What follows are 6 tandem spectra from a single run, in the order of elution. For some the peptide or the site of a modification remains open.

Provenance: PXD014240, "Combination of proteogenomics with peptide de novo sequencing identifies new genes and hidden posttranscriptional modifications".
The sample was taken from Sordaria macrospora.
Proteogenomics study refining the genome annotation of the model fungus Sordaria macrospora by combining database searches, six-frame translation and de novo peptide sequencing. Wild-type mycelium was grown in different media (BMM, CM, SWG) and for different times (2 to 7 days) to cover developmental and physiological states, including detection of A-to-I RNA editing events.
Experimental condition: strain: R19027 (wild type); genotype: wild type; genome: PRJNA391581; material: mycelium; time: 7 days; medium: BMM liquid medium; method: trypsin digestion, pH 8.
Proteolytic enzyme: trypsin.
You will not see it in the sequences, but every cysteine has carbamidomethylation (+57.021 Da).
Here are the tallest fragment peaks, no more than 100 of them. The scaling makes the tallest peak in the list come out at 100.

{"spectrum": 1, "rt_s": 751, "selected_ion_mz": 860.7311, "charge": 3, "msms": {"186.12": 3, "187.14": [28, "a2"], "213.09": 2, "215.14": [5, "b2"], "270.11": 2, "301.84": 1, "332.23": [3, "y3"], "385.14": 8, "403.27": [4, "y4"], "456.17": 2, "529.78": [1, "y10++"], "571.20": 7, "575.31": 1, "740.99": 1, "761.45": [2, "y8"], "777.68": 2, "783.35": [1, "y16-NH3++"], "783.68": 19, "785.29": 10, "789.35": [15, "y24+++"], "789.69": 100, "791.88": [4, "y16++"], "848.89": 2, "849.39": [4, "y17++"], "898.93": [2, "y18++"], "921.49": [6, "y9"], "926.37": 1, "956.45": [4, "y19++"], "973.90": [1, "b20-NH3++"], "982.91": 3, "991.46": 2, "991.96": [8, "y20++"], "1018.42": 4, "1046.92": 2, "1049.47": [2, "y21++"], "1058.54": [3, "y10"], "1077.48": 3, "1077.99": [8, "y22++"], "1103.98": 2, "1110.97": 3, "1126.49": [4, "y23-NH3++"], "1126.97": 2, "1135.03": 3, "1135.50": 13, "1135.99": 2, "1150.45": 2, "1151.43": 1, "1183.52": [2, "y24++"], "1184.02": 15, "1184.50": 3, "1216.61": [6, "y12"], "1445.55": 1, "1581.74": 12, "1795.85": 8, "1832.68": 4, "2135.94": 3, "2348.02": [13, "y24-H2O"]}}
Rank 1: TIPNGDADVDGN[+0.9840]GHGTHCSGTIAGKK
How sure: 90%
Formula: C104H166N34O41S
Share of listed intensity explained: 34%
Organism: Sordaria macrospora
Residues the ladder does not order: T1-I2, P3-N4, G11-H14, G15-T16, S19-I22, G24-K26

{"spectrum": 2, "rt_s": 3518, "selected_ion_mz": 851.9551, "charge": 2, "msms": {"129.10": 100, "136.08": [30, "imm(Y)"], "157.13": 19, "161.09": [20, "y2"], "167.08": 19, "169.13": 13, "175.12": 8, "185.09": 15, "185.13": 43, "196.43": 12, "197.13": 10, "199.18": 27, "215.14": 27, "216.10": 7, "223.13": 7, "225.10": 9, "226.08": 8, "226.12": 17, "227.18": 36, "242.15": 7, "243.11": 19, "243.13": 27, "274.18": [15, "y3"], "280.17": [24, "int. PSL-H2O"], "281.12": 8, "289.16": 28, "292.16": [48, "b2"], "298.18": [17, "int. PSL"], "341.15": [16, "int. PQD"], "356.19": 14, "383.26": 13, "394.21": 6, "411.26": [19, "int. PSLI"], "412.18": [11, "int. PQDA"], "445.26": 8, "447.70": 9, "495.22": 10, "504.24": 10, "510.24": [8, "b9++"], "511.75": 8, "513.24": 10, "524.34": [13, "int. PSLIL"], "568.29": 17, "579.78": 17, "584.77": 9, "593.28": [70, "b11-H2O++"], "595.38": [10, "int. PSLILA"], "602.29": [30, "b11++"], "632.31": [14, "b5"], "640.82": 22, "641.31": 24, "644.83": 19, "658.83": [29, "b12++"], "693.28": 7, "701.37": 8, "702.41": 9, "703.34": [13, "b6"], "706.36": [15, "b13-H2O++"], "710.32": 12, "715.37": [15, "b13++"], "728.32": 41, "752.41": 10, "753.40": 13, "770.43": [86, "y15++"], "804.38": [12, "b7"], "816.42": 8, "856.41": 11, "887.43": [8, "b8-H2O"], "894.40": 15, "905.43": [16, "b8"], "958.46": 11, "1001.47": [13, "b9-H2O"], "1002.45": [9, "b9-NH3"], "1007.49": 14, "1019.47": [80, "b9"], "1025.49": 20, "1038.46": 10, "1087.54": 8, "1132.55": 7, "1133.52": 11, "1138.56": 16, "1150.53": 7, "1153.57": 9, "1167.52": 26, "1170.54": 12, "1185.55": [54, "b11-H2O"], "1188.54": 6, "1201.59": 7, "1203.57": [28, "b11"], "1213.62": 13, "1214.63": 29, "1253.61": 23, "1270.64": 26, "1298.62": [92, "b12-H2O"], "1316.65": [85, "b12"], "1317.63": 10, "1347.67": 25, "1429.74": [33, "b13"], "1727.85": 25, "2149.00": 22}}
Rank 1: YKPQDATTNPSLILAA
How sure: 99%
Formula: C76H123N19O25
Share of listed intensity explained: 45%
Organism: Sordaria macrospora
Residues the ladder does not order: P3-D5, P10-S11

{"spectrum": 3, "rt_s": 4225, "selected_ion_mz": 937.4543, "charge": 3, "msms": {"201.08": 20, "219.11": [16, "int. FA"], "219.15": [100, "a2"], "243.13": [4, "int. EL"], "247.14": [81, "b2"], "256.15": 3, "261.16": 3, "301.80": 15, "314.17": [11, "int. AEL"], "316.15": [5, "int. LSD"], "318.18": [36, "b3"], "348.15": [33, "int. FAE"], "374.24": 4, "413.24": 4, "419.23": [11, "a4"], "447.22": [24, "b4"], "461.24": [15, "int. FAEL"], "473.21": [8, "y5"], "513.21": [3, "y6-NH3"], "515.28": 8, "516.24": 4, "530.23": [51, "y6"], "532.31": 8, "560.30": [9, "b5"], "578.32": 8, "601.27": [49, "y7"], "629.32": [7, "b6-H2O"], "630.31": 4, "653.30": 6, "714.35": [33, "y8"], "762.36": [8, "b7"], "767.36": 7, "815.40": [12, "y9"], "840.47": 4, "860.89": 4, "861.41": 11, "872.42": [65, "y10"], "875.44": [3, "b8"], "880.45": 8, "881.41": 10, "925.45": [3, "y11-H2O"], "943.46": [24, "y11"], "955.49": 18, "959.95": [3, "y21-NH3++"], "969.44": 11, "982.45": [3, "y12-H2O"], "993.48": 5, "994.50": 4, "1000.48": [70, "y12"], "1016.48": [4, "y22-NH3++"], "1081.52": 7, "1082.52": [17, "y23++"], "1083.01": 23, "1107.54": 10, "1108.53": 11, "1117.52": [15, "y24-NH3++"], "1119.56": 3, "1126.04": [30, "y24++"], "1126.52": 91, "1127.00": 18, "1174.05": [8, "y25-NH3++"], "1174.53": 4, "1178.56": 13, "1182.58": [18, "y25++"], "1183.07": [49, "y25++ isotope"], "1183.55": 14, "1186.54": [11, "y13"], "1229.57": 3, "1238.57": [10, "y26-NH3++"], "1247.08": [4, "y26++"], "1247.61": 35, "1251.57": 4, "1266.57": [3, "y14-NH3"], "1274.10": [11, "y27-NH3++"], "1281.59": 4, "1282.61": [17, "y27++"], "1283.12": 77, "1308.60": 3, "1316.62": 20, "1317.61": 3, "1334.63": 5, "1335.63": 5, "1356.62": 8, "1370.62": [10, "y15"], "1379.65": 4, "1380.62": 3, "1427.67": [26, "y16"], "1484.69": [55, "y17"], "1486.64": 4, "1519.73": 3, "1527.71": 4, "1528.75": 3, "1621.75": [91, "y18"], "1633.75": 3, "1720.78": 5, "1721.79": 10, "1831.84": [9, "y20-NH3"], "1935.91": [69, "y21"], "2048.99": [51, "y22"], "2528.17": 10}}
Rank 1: VFAELSDLSQVHGGSPWGAGTLAGGD[-18.0106]GSR
How sure: 70%
Alternative assignments: VFAELSDLSQVHGGSPWGAGTLAGGDGS[-18.0106]R - 15%
These differ only in where the modification sits.
Organism: Sordaria macrospora

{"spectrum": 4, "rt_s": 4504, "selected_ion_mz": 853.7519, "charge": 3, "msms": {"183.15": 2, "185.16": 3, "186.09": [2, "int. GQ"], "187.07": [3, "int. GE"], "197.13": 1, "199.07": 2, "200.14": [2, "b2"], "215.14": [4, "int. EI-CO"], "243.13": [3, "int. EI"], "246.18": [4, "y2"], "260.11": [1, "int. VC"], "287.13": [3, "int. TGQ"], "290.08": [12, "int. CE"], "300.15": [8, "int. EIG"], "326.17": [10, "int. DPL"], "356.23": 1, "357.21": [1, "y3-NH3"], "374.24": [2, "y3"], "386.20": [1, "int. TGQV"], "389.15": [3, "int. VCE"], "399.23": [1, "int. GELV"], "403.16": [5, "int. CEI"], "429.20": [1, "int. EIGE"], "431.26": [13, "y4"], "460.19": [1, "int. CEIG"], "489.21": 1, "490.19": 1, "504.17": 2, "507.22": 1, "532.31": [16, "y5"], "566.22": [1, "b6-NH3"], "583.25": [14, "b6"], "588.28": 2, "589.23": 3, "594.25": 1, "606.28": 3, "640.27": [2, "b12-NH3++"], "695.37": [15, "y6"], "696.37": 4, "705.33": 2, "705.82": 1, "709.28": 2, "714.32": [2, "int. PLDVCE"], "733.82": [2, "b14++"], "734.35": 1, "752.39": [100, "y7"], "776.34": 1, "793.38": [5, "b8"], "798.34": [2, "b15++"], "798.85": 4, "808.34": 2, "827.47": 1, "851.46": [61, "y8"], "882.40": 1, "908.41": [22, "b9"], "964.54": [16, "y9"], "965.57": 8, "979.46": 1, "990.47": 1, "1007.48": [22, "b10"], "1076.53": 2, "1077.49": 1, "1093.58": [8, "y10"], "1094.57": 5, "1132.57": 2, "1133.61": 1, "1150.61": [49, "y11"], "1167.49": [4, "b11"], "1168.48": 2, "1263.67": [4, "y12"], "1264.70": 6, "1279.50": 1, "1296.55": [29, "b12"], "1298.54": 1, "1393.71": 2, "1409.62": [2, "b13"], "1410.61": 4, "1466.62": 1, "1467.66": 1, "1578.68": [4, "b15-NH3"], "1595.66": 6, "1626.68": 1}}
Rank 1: AKGD[-18.0106]NDPLDVCEIGELVGYTGQVK
How sure: 45%
Alternative assignments: AKGDND[-18.0106]PLDVCEIGELVGYTGQVK - 45%
These differ only in where the modification sits.
Organism: Sordaria macrospora

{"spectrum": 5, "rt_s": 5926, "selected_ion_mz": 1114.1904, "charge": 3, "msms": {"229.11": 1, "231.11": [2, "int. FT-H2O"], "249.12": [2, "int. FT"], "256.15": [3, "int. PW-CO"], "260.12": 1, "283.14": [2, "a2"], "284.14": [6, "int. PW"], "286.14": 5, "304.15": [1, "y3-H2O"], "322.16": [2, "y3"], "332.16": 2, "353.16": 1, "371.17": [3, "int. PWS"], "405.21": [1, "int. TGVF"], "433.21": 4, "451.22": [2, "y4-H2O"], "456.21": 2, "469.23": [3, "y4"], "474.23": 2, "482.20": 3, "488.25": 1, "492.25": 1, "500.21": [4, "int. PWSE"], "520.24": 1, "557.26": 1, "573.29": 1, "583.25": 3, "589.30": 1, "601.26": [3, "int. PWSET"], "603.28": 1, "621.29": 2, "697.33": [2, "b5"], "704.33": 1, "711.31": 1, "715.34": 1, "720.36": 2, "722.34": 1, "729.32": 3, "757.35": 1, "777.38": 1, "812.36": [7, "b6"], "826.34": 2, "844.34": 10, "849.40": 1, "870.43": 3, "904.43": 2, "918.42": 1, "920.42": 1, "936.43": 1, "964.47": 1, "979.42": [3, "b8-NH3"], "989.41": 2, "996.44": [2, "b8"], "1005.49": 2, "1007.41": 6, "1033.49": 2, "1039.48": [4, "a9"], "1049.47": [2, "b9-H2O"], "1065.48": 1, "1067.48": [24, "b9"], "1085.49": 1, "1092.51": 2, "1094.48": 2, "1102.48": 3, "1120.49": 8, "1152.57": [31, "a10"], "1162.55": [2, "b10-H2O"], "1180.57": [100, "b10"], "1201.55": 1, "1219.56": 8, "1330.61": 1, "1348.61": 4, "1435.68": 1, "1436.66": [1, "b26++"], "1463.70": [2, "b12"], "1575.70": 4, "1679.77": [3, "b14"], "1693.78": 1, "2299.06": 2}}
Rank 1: FYTERDPSAIPWSETGADYIVESTGVFTTT
How sure: 90%
Formula: C151H218N34O52
Share of listed intensity explained: 64%
Organism: Sordaria macrospora
Residues the ladder does not order: F1-R5, P7-S8, P11-W12, S13-E14, T15-V26

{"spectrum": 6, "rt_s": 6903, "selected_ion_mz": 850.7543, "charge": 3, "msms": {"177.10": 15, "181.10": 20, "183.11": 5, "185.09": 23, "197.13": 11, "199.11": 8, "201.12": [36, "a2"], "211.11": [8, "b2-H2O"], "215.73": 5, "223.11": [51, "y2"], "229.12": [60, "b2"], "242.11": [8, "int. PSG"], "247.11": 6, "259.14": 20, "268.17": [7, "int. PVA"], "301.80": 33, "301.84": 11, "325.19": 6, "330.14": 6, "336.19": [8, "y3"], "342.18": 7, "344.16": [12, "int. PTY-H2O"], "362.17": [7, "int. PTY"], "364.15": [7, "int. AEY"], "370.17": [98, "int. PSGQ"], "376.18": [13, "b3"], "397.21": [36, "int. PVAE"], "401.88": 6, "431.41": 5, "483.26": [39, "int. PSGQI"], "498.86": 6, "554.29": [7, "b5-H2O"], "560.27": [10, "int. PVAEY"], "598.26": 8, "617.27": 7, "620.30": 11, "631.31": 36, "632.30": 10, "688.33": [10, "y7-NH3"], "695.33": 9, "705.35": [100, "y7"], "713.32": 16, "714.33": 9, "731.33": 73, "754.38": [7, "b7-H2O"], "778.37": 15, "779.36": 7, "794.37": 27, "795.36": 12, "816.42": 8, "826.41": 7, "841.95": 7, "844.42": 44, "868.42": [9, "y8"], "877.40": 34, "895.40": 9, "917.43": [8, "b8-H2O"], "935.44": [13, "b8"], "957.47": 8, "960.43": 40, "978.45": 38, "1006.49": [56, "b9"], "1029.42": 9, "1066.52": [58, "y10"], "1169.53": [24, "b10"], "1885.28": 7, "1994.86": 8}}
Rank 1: EVFPVAEYAYTTIPTYPSGQIGF
How sure: 90%
Formula: C122H172N24O36
Share of listed intensity explained: 52%
Organism: Sordaria macrospora
Residues the ladder does not order: E1-V2, P4-Y8, T11-I13, P14-T15, P17-Q20, G22-F23